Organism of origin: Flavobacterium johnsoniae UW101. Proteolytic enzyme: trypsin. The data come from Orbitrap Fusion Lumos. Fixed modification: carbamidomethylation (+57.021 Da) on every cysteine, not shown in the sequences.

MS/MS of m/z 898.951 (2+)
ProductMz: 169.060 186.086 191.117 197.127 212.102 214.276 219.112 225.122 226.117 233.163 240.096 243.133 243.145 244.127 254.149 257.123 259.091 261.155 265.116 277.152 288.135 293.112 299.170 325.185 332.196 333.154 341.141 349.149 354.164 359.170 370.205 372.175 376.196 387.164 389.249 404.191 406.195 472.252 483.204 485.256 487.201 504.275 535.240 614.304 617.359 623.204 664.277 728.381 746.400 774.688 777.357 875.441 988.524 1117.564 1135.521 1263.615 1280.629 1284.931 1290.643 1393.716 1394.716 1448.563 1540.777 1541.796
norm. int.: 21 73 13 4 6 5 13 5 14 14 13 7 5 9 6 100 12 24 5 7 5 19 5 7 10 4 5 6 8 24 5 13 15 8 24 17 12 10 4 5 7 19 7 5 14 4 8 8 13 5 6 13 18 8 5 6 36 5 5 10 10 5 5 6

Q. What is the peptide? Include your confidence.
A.
1. GQAFIYEIEELDKNK (confidence 0.99)

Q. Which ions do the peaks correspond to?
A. b2-NH3 (169.06); b2 (186.09); int. AF-CO (191.12); int. AF (219.11); int. EI-H2O (225.12); b3-NH3 (240.10); int. EI (243.13); y2-H2O (243.15); y2-NH3 (244.13); b3 (257.12); int. EE (259.09); y2 (261.16); int. YE-CO (265.12); int. IY (277.15); int. YE (293.11); int. AFI (332.20); int. EIE-H2O (354.16); int. EIE (372.18); a4 (376.20); b4-NH3 (387.16); y3 (389.25); b4 (404.19); int. IYE (406.20); int. IEEL (485.26); int. EELD (487.20); y4 (504.28); int. YEIE (535.24); y5 (617.36); y6 (746.40); y7 (875.44); y8 (988.52); y9 (1117.56); y10-NH3 (1263.62); y10 (1280.63); y11 (1393.72); y11+i (1394.72); y12 (1540.78)